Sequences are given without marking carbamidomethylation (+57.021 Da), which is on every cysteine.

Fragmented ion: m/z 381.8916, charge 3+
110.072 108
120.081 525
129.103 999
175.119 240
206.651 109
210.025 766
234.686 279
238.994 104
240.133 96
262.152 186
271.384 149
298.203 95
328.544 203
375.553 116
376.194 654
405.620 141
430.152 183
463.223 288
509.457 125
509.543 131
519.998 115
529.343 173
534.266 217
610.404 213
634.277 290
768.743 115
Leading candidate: LRLLNASNSR [99%]
Calculated monoisotopic mass: 1142.6520 Da
Precursor mass error: +0.8 ppm
Cleavages seen: 5 of 9
Order not fixed by the main ion series: L1-N5
Peak identities: y1 = 175.119 | y2 = 262.152 | y3 = 376.194 | y4 = 463.223 | y5 = 534.266 | b5 = 610.404

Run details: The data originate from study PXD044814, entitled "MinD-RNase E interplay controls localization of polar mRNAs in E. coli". The sample was sourced from Escherichia coli. Sample conditions: strain: chi1488 (minicell-producing); material: minicells (cell poles); extract: anti-GFP pull-down of MS2-GFP-bound RNA, on-bead tryptic digest. Proteins were proteolysed with trypsin. The peptides were measured on Q Exactive Plus. Peaks come from MaxQuant's processed lists, in which most multiply charged fragments are given as 1+.